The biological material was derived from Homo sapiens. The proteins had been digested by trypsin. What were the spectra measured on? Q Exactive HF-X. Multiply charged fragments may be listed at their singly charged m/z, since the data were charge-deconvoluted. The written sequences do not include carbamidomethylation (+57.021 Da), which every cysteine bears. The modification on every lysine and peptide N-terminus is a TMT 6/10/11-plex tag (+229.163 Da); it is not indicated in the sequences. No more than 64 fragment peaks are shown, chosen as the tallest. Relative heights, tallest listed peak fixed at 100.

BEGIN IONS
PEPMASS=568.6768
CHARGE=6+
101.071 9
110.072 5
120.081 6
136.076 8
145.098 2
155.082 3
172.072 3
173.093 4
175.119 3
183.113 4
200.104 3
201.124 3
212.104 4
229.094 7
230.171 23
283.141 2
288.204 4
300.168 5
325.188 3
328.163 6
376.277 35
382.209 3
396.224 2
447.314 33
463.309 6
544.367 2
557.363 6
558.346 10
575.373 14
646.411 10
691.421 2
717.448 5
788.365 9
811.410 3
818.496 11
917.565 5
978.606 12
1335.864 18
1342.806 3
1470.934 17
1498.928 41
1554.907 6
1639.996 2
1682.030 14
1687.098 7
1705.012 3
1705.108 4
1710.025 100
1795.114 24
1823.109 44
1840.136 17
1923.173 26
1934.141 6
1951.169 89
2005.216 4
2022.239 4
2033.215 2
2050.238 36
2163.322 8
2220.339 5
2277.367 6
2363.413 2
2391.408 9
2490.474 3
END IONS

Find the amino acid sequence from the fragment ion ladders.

For precursor m/z 568.6768 and charge 6+: neutral mass 3406.017 Da.

y ions in order from the C-terminus, measured from water plus a proton (19.018):
y1 376.277: +357.259 = K(+229.16)
y2 447.314: +71.037 = A
y3 575.373: +128.059 = Q
y4 646.411: +71.038 = A
y5 717.448: +71.037 = A
y6 818.496: +101.048 = T
y7 917.565: +99.069 = V
Remaining mass between the last y ion and MH+: 2489.46 = a gap of unknown composition

b series, reading in from the N-terminus, initial value a proton (1.007):
b ion 978.606: +977.599 = a gap of unknown composition
b ion 1335.864: +357.258 = K(+229.16)
b ion 1498.928: +163.064 = Y
b ion 1710.025: +211.097 = a gap that may be N + P (this step gives no order)
b ion 1823.109: +113.084 = L/I
b ion 1951.169: +128.060 = Q
b ion 2050.238: +99.069 = V
b ion 2163.322: +113.084 = L/I
b ion 2220.339: +57.017 = G
b ion 2277.367: +57.028 = G
b ion 2391.408: +114.041 = N
b ion 2490.474: +99.066 = V

Combined: [977.599]KY[211.097]LQVLGGNVVTAAQAK. These steps give only the mass of each gap. Any L could be I.

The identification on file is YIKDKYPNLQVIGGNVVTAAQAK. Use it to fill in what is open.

[+229.1629]-YIK[+229.1629]D accounts for the 977.599 gap (calc. 977.595).
PN accounts for the 211.097 gap (calc. 211.096).
Peptide mass: 3406.016 Da (calculated).

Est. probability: 99%
Fragment assignments:
* 101.07 = imm(Q)
* 136.08 = imm(Y)
* 145.10 = internal TA-CO
* 155.08 = internal TA-H2O
* 172.07 = internal GN
* 173.09 = internal TA
* 183.11 = internal VT-H2O
* 200.10 = internal AQ
* 201.12 = internal VT
* 212.10 = internal PN
* 229.09 = internal GGN
* 230.17 = whole tag
* 325.19 = internal PNL
* 328.16 = internal GGNV
* 376.28 = y1
* 447.31 = y2
* 557.36 = y3-H2O
* 558.35 = y3-NH3
* 575.37 = y3
* 646.41 = y4
* 717.45 = y5
* 818.50 = y6
* 917.57 = y7
* 978.61 = b4
* 1335.86 = b5
* 1470.93 = a6
* 1498.93 = b6
* 1682.03 = a8
* 1710.03 = b8
* 1795.11 = a9
* 1823.11 = b9
* 1923.17 = a10
* 1934.14 = b10-NH3
* 1951.17 = b10
* 2022.24 = a11
* 2033.22 = b11-NH3
* 2050.24 = b11
* 2163.32 = b12
* 2220.34 = b13
* 2277.37 = b14
* 2363.41 = a15
* 2391.41 = b15
* 2490.47 = b16